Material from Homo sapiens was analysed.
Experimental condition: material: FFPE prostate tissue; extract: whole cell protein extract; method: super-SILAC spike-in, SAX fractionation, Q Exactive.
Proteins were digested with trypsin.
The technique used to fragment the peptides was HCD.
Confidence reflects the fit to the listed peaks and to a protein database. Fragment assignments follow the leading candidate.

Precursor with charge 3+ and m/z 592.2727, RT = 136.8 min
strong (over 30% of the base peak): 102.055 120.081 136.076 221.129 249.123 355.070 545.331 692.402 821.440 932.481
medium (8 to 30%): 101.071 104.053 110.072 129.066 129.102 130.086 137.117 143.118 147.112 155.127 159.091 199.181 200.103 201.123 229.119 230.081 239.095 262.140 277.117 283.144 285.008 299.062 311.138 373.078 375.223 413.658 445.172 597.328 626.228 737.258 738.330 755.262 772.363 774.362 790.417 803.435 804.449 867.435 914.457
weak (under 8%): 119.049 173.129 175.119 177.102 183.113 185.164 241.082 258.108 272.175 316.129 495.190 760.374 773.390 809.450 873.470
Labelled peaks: y1 (147.112), y2 (262.140), y3 (375.223), y5 (545.331), y6 (692.402), y7 (821.440), b4 (495.190), b5 (626.228), b6 (755.262), y1-18 (129.102), y1-17 (130.086), y7-18 (803.435), y8-17 (932.481), b6-18 (737.258), int. AQ (200.103), int. LD-28 (201.123), int. LD (229.119), int. EF-28 (249.123), int. QE (258.108), int. EF (277.117), int. SPME (445.172), imm(Q) (101.071), imm(E) (102.055), imm(M) (104.053), imm(F) (120.081), imm(Y) (136.076)
ID: YM[Oxidation]SPMEAQEFGILDK (confidence 65%); YMSPM[Oxidation]EAQEFGILDK (confidence 35%)
The peaks do not settle the modification site.
Taxon: Homo sapiens
Observed mass: 1773.796 Da